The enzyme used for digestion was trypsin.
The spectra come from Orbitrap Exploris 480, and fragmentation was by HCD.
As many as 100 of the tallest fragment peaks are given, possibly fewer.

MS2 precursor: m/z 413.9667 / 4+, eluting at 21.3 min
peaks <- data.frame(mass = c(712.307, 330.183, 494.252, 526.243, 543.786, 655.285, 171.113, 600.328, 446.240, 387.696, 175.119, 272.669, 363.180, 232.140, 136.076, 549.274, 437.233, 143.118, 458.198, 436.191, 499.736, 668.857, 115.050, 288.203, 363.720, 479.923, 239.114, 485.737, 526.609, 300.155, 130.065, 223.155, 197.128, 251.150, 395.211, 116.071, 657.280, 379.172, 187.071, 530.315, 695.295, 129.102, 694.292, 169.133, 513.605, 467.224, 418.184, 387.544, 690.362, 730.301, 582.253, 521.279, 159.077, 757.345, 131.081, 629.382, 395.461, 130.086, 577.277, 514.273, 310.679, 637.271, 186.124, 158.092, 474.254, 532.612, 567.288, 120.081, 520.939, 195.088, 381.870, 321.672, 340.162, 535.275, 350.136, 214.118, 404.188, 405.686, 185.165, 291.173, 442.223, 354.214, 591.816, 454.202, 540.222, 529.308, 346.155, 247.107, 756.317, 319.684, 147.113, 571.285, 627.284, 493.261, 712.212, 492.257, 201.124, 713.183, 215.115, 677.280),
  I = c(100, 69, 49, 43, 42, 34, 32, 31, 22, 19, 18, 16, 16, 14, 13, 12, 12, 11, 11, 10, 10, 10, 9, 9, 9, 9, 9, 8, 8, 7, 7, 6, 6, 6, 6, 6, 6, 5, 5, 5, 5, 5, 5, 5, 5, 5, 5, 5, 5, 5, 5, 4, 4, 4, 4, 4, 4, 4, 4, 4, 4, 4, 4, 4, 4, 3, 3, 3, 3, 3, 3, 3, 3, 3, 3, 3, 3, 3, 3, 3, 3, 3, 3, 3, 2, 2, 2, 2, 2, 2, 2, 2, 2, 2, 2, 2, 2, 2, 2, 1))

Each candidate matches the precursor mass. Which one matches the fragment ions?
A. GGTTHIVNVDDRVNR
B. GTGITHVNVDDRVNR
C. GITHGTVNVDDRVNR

A. Ion matches (b and y): 16 for A, 12 for B and 10 for C.

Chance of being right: 99%
Marked peaks: b2 at 115.050, internal-GT-CO at 131.081, y1-NH3 at 158.092, internal-GT at 159.077, y1 at 175.119, internal-VN-CO at 186.124, internal-VN at 214.118, internal-HI-CO at 223.155, internal-TH at 239.114, internal-HI at 251.150, y4 2+ at 272.669, y5-NH3 2+ at 321.672, y5 2+ at 330.183, internal-TTH at 340.162, y6 2+ at 387.696, b5-H2O at 436.191, y7 2+ at 437.233, y11 3+ at 446.240, b5 at 454.202, y12 3+ at 479.923, y8-NH3 2+ at 485.737, y8 2+ at 494.252, y13 3+ at 513.605, y14 3+ at 532.612, y9-NH3 2+ at 535.275, y9 2+ at 543.786, b6-H2O at 549.274, b6 at 567.288, y10-NH3 2+ at 591.816, y10 2+ at 600.328, y11 2+ at 668.857
Likely interfering peptide: DRADLSDYER/3 at m/z 413.86, with b4 at 458.198, y3 at 467.224, b5 at 571.285, y4 at 582.253